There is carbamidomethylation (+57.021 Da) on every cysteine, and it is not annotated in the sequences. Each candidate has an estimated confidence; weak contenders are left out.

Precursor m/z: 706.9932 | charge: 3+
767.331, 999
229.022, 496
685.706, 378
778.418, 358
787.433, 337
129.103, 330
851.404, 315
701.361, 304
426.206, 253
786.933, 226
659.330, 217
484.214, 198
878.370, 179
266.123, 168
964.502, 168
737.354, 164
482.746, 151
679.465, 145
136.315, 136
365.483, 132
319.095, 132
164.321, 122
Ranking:
  KVHENENIGTTEPGEHQEA | probable, 90%
PTMs: none
Chemical formula: C87H135N27O35
Calculated mass: 2117.9614 Da
Explained intensity: 44%
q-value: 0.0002
Protein match: SPARC-like protein 1 (SPARCL1, Q14515)
Position in protein: 389-407
Observed mass: 2117.958 Da
Order not shown by the fragments: K1-E6, G9-E12, P13-E15, H16-A19
Fragment annotation:
m/z 266.123: HQ internal
m/z 426.206: b7++
m/z 482.746: b8++
m/z 484.214: y4
m/z 737.354: b6
m/z 767.331: y7
m/z 851.404: b7
m/z 878.370: y8-H2O
m/z 964.502: b8

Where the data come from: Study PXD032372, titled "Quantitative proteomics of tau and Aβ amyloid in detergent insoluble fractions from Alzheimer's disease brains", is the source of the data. Sample from Homo sapiens. The sample: material: frontal cortex; clinical group: Alzheimer's disease. Enzyme used for proteolysis: Lys-N. Peptides were fragmented with HCD and the spectra were recorded on Orbitrap Eclipse.